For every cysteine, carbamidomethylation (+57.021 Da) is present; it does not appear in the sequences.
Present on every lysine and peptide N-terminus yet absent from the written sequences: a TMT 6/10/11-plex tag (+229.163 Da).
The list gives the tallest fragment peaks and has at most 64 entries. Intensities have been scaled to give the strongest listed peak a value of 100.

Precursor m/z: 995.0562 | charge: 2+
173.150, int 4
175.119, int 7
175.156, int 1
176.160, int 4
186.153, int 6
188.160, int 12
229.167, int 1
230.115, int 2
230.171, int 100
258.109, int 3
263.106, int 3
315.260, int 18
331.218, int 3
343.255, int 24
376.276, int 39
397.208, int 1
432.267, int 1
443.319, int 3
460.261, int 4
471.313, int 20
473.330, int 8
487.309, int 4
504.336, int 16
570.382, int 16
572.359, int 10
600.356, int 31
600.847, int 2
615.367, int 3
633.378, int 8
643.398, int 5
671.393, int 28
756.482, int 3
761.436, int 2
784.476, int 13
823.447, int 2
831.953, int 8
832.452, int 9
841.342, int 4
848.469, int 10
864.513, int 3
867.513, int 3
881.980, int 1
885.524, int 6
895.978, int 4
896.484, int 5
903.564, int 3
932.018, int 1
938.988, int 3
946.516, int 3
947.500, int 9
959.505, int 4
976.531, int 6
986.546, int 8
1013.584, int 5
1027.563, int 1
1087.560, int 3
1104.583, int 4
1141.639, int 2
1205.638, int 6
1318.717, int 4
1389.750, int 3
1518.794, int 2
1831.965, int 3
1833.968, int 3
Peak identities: 376.276 [y1]; 504.336 [y2]; 633.378 [y3]; 761.436 [y4]; 848.469 [y5]; 976.531 [y6]; 1104.583 [y7]; 1205.638 [y8]; 1318.717 [y9]; 1389.750 [y10]; 1518.794 [y11]; 343.255 [b1]; 471.313 [b2]; 600.356 [b3]; 671.393 [b4]; 784.476 [b5]; 885.524 [b6]; 1013.584 [b7]; 1141.639 [b8]; 487.309 [y2-NH3]; 615.367 [y3-H2O]; 959.505 [y6-NH3]; 1087.560 [y7-NH3]; 867.513 [b6-H2O]; 315.260 [a1]; 443.319 [a2]; 572.359 [a3]; 643.398 [a4]; 756.482 [a5]; 986.546 [p-NH3^2]; 230.115 [int(TQ)]; 258.109 [int(QE)]; 230.171 [whole tag]
Possible peptides:
1. IQEALTQQSQEQK	secure
Formula: C79[13C]8H147N21[15N]2O29
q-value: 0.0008
Species: Mus musculus

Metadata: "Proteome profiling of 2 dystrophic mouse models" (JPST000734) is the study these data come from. Sample organism: Mus musculus. Experimental condition: strain: C57BL/6 background; material: tibialis anterior muscle; health: mixed: healthy and Duchenne muscular dystrophy models; time: 16 weeks of age; multiplexed genotypes: wild type, mdx, mdx52 (3 mice each); fraction: IEF fraction 50. Protease for the digest: trypsin. MS instrument: Q Exactive | fragmentation: HCD.